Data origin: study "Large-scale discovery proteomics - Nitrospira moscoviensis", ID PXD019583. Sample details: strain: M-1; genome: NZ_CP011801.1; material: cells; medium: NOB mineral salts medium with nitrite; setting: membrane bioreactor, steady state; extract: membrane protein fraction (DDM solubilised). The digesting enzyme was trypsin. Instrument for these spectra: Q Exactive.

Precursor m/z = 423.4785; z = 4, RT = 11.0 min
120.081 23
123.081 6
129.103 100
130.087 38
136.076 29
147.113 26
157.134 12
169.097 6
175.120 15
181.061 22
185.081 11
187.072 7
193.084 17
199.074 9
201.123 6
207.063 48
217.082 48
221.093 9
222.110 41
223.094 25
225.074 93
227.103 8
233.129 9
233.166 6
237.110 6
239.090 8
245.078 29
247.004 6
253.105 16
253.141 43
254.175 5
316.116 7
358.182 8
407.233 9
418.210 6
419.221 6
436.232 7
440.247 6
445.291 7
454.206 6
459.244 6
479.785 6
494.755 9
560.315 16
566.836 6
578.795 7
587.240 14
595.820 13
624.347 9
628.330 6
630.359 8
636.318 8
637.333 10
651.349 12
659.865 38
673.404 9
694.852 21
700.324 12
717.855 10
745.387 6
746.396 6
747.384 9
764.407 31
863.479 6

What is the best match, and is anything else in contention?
{"KDEADRIVSNRPYK": "99%"}

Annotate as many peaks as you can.
147.113 (y1 +K), 407.233 (y3 +PY), 764.407 (y6 +SNR), 863.479 (y7 +V), 566.836 (y9^2 +RI), 624.347 (y10^2 +D), 659.865 (y11^2 +A), 440.247 (y11^3), 129.103 (y1-H2O), 130.087 (y1-NH3), 746.396 (y6-H2O), 747.384 (y6-NH3), 479.785 (y8-H2O^2), 651.349 (y11-NH3^2), 227.103 (b2-NH3), 419.221 (p-NH3^4), 316.116 (internal DEA), 358.182 (internal SNR), 136.076 (Y immonium)

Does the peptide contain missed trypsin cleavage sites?
The number of missed sites is 2: after K1 and R6.